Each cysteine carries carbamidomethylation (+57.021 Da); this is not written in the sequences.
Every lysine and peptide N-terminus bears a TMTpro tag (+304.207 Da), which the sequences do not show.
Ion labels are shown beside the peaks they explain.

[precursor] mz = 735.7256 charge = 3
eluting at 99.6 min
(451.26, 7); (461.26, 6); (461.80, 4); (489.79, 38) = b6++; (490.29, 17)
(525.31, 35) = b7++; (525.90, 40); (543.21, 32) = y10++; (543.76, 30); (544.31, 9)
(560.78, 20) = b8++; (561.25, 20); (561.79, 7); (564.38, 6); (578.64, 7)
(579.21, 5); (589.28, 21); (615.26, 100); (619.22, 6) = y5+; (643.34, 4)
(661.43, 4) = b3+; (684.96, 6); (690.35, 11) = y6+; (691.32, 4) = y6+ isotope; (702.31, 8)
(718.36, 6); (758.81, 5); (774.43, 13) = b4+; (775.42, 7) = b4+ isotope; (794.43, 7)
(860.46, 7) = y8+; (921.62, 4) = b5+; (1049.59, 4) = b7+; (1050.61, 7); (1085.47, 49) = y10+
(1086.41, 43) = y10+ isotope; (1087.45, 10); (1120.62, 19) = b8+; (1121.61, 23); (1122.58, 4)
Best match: VAWLFGAAPQGLADDVDR
Estimated probability: 90%
Mods: only the fixed ones; Calculated monoisotopic mass: 2204.1551 Da; Intensity explained: 45%; Bond coverage: 9 of 17

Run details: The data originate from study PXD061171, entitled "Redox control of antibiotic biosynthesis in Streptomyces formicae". The origin of the sample is Streptomyces formicae. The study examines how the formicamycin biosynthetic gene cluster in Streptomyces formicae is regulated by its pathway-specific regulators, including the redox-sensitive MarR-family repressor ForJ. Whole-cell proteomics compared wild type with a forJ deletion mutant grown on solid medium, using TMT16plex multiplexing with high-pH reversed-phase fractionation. Sample details: material: whole-cell biomass; medium: SFM agar; time: 5 days growth. Protease for the digest: trypsin. How were the spectra acquired? On Orbitrap Eclipse, using CID. Fragments were measured at unit resolution, so match them within 0.5 m/z.